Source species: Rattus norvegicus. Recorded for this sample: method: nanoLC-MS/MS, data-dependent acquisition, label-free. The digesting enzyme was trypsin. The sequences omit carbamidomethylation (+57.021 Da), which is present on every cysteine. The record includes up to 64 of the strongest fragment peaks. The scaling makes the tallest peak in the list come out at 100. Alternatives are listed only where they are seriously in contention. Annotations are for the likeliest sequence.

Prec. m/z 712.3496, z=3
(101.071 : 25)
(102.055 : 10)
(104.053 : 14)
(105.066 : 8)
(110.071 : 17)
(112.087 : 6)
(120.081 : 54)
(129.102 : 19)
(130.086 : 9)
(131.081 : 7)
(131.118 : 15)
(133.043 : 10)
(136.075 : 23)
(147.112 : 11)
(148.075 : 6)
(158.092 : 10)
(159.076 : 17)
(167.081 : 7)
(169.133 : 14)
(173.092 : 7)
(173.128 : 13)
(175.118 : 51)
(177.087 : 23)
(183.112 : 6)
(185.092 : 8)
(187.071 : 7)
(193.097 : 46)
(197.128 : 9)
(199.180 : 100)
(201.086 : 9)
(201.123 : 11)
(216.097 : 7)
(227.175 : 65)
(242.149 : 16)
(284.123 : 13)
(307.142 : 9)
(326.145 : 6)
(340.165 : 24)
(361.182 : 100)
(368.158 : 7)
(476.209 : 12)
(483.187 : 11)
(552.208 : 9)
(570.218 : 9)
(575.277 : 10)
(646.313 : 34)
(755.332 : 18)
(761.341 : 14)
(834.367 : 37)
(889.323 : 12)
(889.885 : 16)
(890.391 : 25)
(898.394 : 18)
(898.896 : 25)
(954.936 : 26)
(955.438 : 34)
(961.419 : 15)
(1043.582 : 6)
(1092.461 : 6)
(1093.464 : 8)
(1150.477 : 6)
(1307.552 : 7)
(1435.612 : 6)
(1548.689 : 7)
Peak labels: nothing assigned
Interpretation: unknown